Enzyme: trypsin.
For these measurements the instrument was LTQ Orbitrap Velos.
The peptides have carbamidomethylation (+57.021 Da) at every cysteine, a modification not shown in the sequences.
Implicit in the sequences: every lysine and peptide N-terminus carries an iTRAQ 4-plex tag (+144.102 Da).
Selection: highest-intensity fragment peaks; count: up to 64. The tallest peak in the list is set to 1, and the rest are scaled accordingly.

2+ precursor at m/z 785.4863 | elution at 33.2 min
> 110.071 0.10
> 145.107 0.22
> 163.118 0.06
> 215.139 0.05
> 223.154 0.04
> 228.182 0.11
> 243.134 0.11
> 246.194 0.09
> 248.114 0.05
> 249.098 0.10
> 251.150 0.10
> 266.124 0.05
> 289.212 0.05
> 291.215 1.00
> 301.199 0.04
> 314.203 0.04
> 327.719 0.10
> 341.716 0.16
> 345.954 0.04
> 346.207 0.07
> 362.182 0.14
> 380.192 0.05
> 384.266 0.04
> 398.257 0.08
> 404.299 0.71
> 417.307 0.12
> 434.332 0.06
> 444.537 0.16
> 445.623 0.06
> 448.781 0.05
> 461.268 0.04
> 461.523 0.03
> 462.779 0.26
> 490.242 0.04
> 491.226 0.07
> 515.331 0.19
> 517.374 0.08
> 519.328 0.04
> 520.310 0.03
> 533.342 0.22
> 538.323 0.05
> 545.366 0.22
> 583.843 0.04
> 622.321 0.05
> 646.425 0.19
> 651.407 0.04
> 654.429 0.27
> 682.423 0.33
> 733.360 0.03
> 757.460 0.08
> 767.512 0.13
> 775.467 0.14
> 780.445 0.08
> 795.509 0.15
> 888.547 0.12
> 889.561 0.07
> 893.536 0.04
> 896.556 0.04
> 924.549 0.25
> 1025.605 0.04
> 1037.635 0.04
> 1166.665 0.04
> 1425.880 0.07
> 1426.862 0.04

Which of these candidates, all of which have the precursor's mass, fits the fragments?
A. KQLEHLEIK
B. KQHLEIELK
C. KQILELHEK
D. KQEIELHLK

KQHLEIELK (B).

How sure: very high, 99%
Annotated peaks: 291.215: y1 | 404.299: y2 | 682.423: b3 | 654.429: a3 | 462.779: b5++ | 924.549: b5 | 533.342: y3 | 145.107: whole tag | 545.366: b2 | 515.331: y3-H2O | 646.425: y4 | 795.509: b4 | 775.467: y5 | 362.182: int. HLE-H2O | 767.512: a4 | 417.307: b1 | 888.547: y6 | 243.134: int. LE | 110.071: imm H | 251.150: int. HL | 398.257: b4++ | 757.460: y5-H2O | 517.374: a2 | 215.139: int. LE-CO | 380.192: int. HLE | 266.124: int. QH | 1025.605: y7 | 583.843: b7++ | 223.154: int. HL-CO | 896.556: a5 | 1037.635: b6